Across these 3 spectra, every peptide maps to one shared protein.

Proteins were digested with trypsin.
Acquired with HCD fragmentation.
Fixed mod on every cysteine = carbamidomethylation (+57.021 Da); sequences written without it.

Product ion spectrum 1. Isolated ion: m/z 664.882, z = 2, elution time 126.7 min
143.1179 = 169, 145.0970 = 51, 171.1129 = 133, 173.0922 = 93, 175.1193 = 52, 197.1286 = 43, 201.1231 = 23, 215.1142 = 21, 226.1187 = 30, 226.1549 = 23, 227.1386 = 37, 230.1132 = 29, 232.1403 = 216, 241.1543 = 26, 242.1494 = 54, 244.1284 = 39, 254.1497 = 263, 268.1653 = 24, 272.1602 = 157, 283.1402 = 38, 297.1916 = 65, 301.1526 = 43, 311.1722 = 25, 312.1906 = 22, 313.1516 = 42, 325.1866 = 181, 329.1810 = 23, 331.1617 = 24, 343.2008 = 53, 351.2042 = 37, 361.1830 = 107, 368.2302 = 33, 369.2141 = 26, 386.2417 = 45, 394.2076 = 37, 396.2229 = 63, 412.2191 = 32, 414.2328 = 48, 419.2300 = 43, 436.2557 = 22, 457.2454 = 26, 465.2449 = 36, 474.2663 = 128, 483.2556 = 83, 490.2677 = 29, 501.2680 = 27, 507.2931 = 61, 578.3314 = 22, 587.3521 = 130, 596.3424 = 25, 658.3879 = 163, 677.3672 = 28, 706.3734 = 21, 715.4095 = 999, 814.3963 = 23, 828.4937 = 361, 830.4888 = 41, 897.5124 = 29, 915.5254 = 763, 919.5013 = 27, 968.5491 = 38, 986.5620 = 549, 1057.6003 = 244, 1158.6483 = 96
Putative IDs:
  GLTAASLGALLEGR	99%
Fragment annotation:
m/z 175.1193: y1
m/z 232.1403: y2
m/z 361.1830: y3
m/z 474.2663: y4
m/z 587.3521: y5
m/z 658.3879: y6
m/z 715.4095: y7
m/z 828.4937: y8
m/z 915.5254: y9
m/z 986.5620: y10
m/z 1057.6003: y11
m/z 1158.6483: y12
m/z 171.1129: b2
m/z 272.1602: b3
m/z 343.2008: b4
m/z 414.2328: b5
m/z 501.2680: b6
m/z 215.1142: y2-17
m/z 457.2454: y4-17
m/z 897.5124: y9-18
m/z 968.5491: y10-18
m/z 254.1497: b3-18
m/z 325.1866: b4-18
m/z 396.2229: b5-18
m/z 483.2556: b6-18
m/z 596.3424: b7-18
m/z 143.1179: a2
m/z 386.2417: a5
m/z 145.0970: internal TA-28
m/z 173.0922: internal TA
m/z 201.1231: internal SL
m/z 226.1187: internal TAA-18
m/z 230.1132: internal AAS
m/z 242.1494: internal LGA
m/z 244.1284: internal TAA
m/z 329.1810: internal ASLG
m/z 331.1617: internal TAAS

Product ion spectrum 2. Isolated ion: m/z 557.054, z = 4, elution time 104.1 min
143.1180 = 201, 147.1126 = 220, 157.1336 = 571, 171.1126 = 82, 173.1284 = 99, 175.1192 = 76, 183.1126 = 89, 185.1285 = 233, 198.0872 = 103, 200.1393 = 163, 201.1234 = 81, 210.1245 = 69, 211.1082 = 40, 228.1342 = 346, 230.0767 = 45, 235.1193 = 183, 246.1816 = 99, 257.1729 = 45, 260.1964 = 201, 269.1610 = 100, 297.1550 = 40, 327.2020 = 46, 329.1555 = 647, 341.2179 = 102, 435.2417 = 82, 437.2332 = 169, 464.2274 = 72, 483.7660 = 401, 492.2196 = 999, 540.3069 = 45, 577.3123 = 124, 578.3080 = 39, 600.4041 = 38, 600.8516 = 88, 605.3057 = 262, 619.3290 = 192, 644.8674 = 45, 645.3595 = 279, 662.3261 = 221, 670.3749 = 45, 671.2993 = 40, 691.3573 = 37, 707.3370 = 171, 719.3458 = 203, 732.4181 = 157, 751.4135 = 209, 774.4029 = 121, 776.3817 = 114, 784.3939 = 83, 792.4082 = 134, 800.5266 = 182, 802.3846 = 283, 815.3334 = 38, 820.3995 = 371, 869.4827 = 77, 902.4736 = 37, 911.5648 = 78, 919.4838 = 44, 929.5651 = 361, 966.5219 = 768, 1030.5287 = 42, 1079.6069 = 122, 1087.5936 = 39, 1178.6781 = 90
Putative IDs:
  RGDYLGGTVQVIPHITEEIK	99%
Fragment annotation:
m/z 147.1126: y1
m/z 260.1964: y2
m/z 619.3290: y5
m/z 732.4181: y6
m/z 435.2417: y7^2
m/z 966.5219: y8
m/z 483.7660: y8^2
m/z 1079.6069: y9
m/z 540.3069: y9^2
m/z 1178.6781: y10
m/z 329.1555: b3
m/z 492.2196: b4
m/z 605.3057: b5
m/z 662.3261: b6
m/z 719.3458: b7
m/z 820.3995: b8
m/z 644.8674: y11-18^2
m/z 645.3595: y11-17^2
m/z 802.3846: b8-18
m/z 464.2274: a4
m/z 577.3123: a5
m/z 143.1180: internal LG-28
m/z 171.1126: internal LG
m/z 173.1284: internal TV-28
m/z 183.1126: internal TV-18
m/z 200.1393: internal VQ-28
m/z 201.1234: internal TV
m/z 228.1342: internal VQ
m/z 235.1193: internal PH
m/z 327.2020: internal VQV
m/z 341.2179: internal QVI
m/z 707.3370: internal PHITEE

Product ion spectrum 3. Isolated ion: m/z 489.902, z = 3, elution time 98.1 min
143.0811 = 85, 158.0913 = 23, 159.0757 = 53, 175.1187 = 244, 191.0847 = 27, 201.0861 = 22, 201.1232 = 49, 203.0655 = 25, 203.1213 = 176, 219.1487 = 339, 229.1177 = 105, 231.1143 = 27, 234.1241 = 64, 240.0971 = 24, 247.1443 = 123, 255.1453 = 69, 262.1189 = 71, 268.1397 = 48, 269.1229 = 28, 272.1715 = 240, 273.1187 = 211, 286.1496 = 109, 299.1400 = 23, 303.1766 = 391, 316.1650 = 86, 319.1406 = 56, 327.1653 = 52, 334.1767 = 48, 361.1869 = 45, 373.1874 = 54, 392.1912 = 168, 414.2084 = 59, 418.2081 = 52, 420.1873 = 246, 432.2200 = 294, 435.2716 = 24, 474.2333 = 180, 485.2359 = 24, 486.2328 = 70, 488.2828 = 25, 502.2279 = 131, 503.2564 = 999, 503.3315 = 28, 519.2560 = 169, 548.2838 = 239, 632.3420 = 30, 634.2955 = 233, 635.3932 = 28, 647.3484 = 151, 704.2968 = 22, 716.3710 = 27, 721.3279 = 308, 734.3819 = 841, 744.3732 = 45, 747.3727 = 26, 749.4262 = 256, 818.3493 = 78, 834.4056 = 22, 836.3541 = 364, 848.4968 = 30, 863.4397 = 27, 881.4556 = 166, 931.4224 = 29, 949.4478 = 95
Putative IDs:
  TGNFVIDSMAEQR	99%
Fragment annotation:
m/z 175.1187: y1
m/z 303.1766: y2
m/z 432.2200: y3
m/z 503.2564: y4
m/z 634.2955: y5
m/z 721.3279: y6
m/z 836.3541: y7
m/z 949.4478: y8
m/z 159.0757: b2
m/z 273.1187: b3
m/z 420.1873: b4
m/z 519.2560: b5
m/z 632.3420: b6
m/z 747.3727: b7
m/z 834.4056: b8
m/z 158.0913: y1-17
m/z 286.1496: y2-17
m/z 414.2084: y3-18
m/z 486.2328: y4-17
m/z 704.2968: y6-17
m/z 818.3493: y7-18
m/z 931.4224: y8-18
m/z 502.2279: b5-17
m/z 392.1912: a4
m/z 201.0861: internal AE
m/z 201.1232: internal ID-28
m/z 203.0655: internal DS
m/z 229.1177: internal ID
m/z 234.1241: internal NF-28
m/z 262.1189: internal NF
m/z 319.1406: internal GNF
m/z 361.1869: internal NFV
m/z 418.2081: internal GNFV
Further peaks fit a co-eluting peptide: VFSVFEPR/2 at m/z 490.76, with b2 247.1443, y2 272.1715, b3 334.1767, y4 548.2838, y5 647.3484, y6 734.3819, y7 881.4556

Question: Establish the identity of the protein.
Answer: CTP synthase (pyrG, Q6MPP0, Bdellovibrio bacteriovorus).

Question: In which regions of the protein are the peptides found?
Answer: GLTAASLGALLEGR (19-32), RGDYLGGTVQVIPHITEEIK (105-124), TGNFVIDSMAEQR (412-424).

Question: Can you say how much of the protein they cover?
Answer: 9% coverage, from 47 of 534 residues.